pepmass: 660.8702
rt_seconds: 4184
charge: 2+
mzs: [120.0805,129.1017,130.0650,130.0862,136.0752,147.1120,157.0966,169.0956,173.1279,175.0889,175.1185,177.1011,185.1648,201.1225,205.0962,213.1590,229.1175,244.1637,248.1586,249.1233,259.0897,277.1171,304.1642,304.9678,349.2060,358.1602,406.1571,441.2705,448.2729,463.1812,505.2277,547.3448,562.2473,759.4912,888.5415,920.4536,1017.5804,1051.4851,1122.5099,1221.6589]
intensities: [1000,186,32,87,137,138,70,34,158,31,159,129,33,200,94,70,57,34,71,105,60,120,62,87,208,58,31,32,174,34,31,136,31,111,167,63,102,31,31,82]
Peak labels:
y1	147.11
y2	248.16
y3	349.21
y4	448.27
y5	547.34
y7	759.49
y8	888.54
y9	1017.58
y11	1221.66
b2	157.10
b3	304.16
b5	562.25
y1-17	130.09
a2	129.10
VT-28 internal	173.13
GF-28 internal	177.10
VI-28 internal	185.16
VT internal	201.12
GF internal	205.10
VI internal	213.16
EV internal	229.12
FE-28 internal	249.12
EE internal	259.09
FE internal	277.12
EEV internal	358.16
FEE internal	406.16
EVIV internal	441.27
GFEE internal	463.18
FEEV internal	505.23
F immonium	120.08
Candidates, best first: {"VGFEEVIVVTTK": "confident, 99%"}
Modifications: none; Chemical formula: C61H101N13O19; Precursor mass error: -5.9 ppm; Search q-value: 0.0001; Neutral mass: 1319.726 Da; Order taken from the database: V6-I7

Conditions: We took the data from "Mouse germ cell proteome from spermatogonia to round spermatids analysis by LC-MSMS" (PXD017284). organism=Mus musculus. Sample conditions: material: male germ cells; fraction: fraction 2. The sample was digested using trypsin. Acquisition: HCD on Q Exactive HF.